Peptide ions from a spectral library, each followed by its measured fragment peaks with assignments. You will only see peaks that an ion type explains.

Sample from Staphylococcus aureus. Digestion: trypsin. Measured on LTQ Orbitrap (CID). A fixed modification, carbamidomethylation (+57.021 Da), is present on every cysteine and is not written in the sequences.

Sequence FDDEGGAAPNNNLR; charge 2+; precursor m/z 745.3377
245.08 -- 1 = int(DE)
378.13 -- 4 = b3
402.25 -- 1 = y3
507.17 -- 4 = b4
516.29 -- 1 = y4
603.21 -- 1 = b6-H2O
614.29 -- 3 = y12^2+
621.22 -- 3 = b6
630.33 -- 2 = y5
674.24 -- 7 = b7-H2O
692.25 -- 14 = b7
710.36 -- 3 = y6-NH3
727.38 -- 100 = y6
736.33 -- 6 = p-H2O^2+
736.83 -- 16 = p-NH3^2+
763.29 -- 29 = b8
798.42 -- 39 = y7
869.46 -- 6 = y8
926.48 -- 8 = y9
974.39 -- 1 = b10
983.50 -- 14 = y10
1112.55 -- 1 = y11
1315.56 -- 2 = b13
ID confidence: firm

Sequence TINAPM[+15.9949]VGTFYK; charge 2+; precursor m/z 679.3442
329.18 -- 5 = b3
400.22 -- 18 = b4
457.25 -- 9 = y3
479.74 -- 27 = y8^2+
572.28 -- 57 = y10^2+
615.32 -- 11 = y5
670.34 -- 16 = p-H2O^2+
958.47 -- 100 = y8
1029.51 -- 16 = y9
1048.52 -- 6 = b10
1143.55 -- 64 = y10
ID confidence: firm

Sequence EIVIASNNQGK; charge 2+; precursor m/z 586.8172
243.13 -- 10 = b2
324.19 -- 9 = b3-H2O
342.20 -- 23 = b3
416.22 -- 17 = y8^2+
437.28 -- 39 = b4-H2O
455.29 -- 11 = b4
465.76 -- 10 = y9^2+
508.31 -- 23 = b5-H2O
526.32 -- 23 = b5
560.28 -- 11 = y5
577.81 -- 32 = p-H2O^2+
578.31 -- 28 = p-NH3^2+
647.31 -- 78 = y6
718.35 -- 100 = y7
831.43 -- 56 = y8
930.50 -- 35 = y9
ID confidence: firm